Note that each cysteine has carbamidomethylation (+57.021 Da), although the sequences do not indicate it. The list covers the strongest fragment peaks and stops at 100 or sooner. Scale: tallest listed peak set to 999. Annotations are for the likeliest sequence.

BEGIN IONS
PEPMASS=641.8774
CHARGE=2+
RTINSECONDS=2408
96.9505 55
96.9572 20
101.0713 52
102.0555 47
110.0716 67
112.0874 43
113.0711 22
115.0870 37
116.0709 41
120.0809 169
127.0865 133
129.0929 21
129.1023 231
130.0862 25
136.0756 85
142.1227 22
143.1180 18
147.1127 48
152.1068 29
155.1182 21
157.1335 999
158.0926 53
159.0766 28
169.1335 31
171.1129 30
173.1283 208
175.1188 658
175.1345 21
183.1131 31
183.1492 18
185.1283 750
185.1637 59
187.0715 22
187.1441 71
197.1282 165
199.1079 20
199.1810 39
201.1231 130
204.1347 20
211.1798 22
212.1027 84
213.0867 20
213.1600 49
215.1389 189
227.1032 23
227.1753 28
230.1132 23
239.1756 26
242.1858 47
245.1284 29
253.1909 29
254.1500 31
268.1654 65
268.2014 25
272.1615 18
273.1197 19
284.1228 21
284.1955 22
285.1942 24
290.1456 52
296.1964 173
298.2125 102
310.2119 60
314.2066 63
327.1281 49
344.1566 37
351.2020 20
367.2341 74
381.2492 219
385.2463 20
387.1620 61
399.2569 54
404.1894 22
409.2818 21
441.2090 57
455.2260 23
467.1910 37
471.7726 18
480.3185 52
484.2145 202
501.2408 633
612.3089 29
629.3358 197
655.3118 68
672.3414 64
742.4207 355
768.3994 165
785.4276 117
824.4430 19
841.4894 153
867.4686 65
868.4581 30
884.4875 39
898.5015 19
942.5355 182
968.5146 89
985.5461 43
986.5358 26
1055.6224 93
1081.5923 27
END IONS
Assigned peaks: 175.1188 [y1 +R], 290.1456 [y2 +D], 404.1894 [y3 +N], 501.2408 [y4 +P], 672.3414 [y5 +K[Carbamyl]], 785.4276 [y6 +L], 884.4875 [y7 +V], 985.5461 [y8 +T], 185.1283 [b2 +AI], 298.2125 [b3 +L], 399.2569 [b4 +T], 158.0926 [y1-NH3], 273.1197 [y2-NH3], 387.1620 [y3-NH3], 484.2145 [y4-NH3], 655.3118 [y5-NH3], 768.3994 [y6-NH3], 867.4686 [y7-NH3], 968.5146 [y8-NH3], 1081.5923 [y9-NH3], 381.2492 [b4-H2O], 480.3185 [b5-H2O], 157.1335 [a2], 173.1283 [int(TV-CO)], 183.1131 [int(TV-H2O)], 185.1637 [int(VL-CO)], 187.1441 [int(LT-CO)], 197.1282 [int(LT-H2O)], 199.1810 [int(IL-CO)], 201.1231 [int(TV)], 212.1027 [int(PN)], 213.1600 [int(VL)], 215.1389 [int(LT)], 227.1753 [int(IL)], 285.1942 [int(LK[Carbamyl])], 296.1964 [int(LTV-H2O)], 314.2066 [int(LTV)], 327.1281 [int(PND)], 112.0874 [R-NH3 immonium]
Ranking:
* AILTVLK[Carbamyl]PNDR (0.85)
PTMs: carbamylation on K7
Calculated monoisotopic mass: 1281.7405 Da
Precursor mass error: -0.2 ppm
Share of listed intensity explained: 65%
Bond coverage: 9 of 10
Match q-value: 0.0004
Measured neutral mass: 1281.740 Da
Stretches of unproven order: A1-I2

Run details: Proteins were subjected to digestion with trypsin. Fragmentation by HCD.